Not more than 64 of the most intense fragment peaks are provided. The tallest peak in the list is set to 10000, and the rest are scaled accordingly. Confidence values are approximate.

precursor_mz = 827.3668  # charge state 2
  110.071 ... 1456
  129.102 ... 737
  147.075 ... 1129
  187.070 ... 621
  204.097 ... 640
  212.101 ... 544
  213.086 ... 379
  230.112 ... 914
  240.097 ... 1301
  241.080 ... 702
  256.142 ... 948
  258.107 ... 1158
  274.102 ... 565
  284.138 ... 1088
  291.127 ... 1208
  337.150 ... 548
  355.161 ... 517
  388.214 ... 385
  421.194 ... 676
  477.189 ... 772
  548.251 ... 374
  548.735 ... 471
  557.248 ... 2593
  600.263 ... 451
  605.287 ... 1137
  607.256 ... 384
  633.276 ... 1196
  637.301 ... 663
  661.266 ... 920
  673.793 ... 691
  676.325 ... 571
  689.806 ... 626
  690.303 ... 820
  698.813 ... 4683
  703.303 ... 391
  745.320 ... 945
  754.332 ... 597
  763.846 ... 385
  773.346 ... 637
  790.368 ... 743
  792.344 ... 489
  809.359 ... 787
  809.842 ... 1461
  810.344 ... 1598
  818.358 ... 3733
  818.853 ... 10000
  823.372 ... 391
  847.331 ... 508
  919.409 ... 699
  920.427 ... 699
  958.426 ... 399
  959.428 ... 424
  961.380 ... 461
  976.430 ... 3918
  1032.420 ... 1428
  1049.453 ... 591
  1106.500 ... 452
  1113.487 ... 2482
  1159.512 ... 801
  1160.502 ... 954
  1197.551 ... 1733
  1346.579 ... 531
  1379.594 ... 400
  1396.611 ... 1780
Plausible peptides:
* QEPWHGENAKGESGQ (almost certain, 99%)
Modifications: none; Formula: C69H100N22O26; Error: +0.7 ppm; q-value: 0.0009; Source protein: Semenogelin-1 (SEMG1, P04279)
What each peak is: 110.071 = imm. H; 147.075 = y1; 187.070 = y2-NH3; 204.097 = y2; 230.112 = a2; 240.097 = b2-H2O; 241.080 = b2-NH3; 256.142 = int. PW-CO; 258.107 = b2; 274.102 = y3-NH3; 284.138 = int. PW; 291.127 = y3; 337.150 = b3-H2O; 355.161 = b3; 421.194 = int. PWH; 477.189 = y5; 548.735 = y11-NH3++; 557.248 = y11++; 605.287 = y6; 607.256 = int. PWHGE; 661.266 = b5-NH3; 673.793 = b12-NH3++; 676.325 = y7; 689.806 = y13-H2O++; 690.303 = y13-NH3++; 698.813 = y13++; 745.320 = b14-H2O++; 754.332 = b14++; 773.346 = y8-NH3; 790.368 = y8; 818.358 = precursor-H2O++; 818.853 = precursor-NH3++; 847.331 = b7-NH3; 919.409 = y9; 958.426 = y10-H2O; 959.428 = y10-H2O iso1; 961.380 = b8-NH3; 976.430 = y10; 1032.420 = b9-NH3; 1049.453 = b9; 1113.487 = y11; 1159.512 = b10-H2O; 1160.502 = b10-NH3; 1346.579 = b12-NH3; 1379.594 = y13-NH3; 1396.611 = y13

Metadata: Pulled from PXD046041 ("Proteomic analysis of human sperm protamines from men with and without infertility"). Organism of origin: Homo sapiens. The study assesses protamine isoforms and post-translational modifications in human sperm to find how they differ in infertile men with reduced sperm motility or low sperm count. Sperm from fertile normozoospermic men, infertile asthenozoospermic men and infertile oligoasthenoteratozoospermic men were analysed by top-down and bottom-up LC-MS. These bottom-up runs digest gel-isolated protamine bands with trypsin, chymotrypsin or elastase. Digestion enzyme: trypsin. Note that the instrument was Orbitrap Fusion Lumos.